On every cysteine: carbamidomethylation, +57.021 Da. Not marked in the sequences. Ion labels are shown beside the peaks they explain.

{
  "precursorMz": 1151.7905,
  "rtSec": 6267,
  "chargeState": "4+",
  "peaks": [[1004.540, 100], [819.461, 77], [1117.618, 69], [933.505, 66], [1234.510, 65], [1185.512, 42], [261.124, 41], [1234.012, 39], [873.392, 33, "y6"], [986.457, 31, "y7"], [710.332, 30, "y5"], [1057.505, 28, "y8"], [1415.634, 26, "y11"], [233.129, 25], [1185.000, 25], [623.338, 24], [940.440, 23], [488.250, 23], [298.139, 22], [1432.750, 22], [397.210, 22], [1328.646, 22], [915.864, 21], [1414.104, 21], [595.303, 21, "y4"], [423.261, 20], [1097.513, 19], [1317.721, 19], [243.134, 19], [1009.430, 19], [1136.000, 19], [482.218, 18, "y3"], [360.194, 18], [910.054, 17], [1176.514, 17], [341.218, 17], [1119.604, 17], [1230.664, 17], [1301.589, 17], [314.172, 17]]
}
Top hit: VSDTVVEPYNAVLSIHQLIENTDACFCIDNEALYDICFR [60%]

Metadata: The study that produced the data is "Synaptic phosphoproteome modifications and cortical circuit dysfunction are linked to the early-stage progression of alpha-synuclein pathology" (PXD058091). Sampled organism(s): Mus musculus. Conditions of this sample: strain: C57; material: sensorimotor cortex homogenate; treatment: monomeric alpha-synuclein (control); time: 3 months post-injection; extract: phosphopeptide enrichment (PolyMAC). Enzyme: trypsin. MS instrument: Orbitrap Fusion Lumos | fragmentation: HCD.